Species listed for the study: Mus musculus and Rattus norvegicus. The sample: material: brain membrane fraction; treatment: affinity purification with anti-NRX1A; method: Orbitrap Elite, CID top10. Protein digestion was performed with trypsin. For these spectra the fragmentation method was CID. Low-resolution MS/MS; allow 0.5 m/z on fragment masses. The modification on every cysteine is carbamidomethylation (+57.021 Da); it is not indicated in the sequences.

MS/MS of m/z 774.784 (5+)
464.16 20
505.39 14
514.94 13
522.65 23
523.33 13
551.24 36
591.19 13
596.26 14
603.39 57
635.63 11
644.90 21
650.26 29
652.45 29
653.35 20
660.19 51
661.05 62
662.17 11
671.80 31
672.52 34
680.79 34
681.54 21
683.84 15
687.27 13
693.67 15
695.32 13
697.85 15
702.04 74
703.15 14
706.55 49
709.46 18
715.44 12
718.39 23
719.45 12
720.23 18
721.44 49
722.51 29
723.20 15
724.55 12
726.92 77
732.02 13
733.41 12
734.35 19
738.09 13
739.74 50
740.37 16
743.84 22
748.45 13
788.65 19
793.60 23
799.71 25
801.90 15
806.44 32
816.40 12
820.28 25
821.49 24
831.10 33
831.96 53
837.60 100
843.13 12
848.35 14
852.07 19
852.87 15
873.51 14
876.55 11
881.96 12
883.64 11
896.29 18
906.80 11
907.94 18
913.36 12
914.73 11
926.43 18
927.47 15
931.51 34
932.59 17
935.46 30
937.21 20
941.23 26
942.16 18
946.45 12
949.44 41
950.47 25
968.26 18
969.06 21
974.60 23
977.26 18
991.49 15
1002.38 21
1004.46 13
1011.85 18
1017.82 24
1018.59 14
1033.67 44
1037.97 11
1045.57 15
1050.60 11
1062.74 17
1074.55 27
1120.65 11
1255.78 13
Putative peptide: HKDSLSNYVFQGQHPLTLNESNPNTVEVAVSTESK
Match probability: 0.99
Mods: none; Molecular formula: C167H261N47O59; Intensity explained: 19%; Bond coverage: 7 of 34; From protein: Glutamate receptor ionotropic, NMDA 2A (Grin2a, P35436); Taxon: Mus musculus
Marked peaks: {"464.16": "y4", "551.24": "y5", "650.26": "y6 or b6-H2O", "680.79": "y13^2+", "721.44": "y7", "722.51": "y7 isotope", "820.28": "y8", "837.60": "b22^3+", "949.44": "y9", "950.47": "y9 isotope", "1033.67": "b18^2+", "1255.78": "b22^2+"}